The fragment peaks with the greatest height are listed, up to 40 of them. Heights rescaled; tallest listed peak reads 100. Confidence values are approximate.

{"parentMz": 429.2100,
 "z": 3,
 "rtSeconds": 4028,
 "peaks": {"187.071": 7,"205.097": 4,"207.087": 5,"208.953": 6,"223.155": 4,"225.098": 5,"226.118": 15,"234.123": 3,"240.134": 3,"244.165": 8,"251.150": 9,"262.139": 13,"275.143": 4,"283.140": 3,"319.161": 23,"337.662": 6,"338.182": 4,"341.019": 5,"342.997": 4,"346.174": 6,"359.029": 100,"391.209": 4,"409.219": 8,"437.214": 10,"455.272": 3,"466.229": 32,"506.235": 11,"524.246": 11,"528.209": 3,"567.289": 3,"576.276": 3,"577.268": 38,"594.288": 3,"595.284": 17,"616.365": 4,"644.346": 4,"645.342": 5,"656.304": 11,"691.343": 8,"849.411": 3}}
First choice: DALHSAPQFGDK
Match probability: 99%
Could also be: none
Mods: none | Elemental formula: C56H84N16O19 | Monoisotopic mass: 1284.6099 Da | Error: -1.3 ppm | Intensity explained: 58% | Bonds covered: 8 of 11 | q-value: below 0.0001 | Protein match: Delta-aminolevulinic acid dehydratase (hemB, Q8KCJ0) | Position in protein: 211-222
Assignments:
b2	187.071
FG internal	205.097
HS-H2O internal	207.087
LH-CO internal	223.155
HS internal	225.098
PQ internal	226.118
LH internal	251.150
y2	262.139
y3	319.161
LHS internal	338.182
y6²⁺	346.174
a4	409.219
b4	437.214
y4	466.229
b5-H2O	506.235
b5	524.246
a6	567.289
y5-H2O	576.276
b6-H2O	577.268
y5	594.288
b6	595.284
y6	691.343
y8	849.411

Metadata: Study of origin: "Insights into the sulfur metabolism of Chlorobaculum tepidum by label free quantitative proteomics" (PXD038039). The sample originates from Chlorobaculum tepidum TLS. Experimental condition: material: whole cell lysate; time: 40 hours post incubation. Proteins were cut into peptides with trypsin. For these spectra the fragmentation method was HCD.